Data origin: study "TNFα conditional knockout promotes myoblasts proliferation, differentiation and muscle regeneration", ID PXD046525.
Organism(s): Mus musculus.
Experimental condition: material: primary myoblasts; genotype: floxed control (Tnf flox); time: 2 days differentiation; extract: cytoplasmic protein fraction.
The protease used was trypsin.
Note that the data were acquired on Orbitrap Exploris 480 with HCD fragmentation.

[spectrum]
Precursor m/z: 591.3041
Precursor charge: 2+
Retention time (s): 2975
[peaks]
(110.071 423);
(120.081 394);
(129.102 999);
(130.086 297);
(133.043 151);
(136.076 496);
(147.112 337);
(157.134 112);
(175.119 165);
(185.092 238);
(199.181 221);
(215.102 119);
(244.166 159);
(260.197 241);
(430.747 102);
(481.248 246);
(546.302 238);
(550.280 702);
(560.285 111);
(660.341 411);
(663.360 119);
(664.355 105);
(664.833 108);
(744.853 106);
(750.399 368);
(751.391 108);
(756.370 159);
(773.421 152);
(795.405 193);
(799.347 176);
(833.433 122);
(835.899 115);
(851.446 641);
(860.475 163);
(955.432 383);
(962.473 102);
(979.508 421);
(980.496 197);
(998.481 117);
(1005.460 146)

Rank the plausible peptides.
{"TTQTSLPMFR": "99%"}

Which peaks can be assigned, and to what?
120.081 is imm F, 175.119 is y1, 185.092 is b2-H2O, 481.248 is y8-H2O(2+), 550.280 is y4, 663.360 is y5, 750.399 is y6, 833.433 is y7-H2O, 851.446 is y7, 962.473 is y8-NH3, 979.508 is y8

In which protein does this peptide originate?
Sorting nexin-1 (Snx1, Q9WV80), residues 168 to 177.

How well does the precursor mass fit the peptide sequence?
The error is +2.2 ppm, given a calculated m/z of 591.3028.

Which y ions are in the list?
y1, y4, y5, y6, y7 and y8.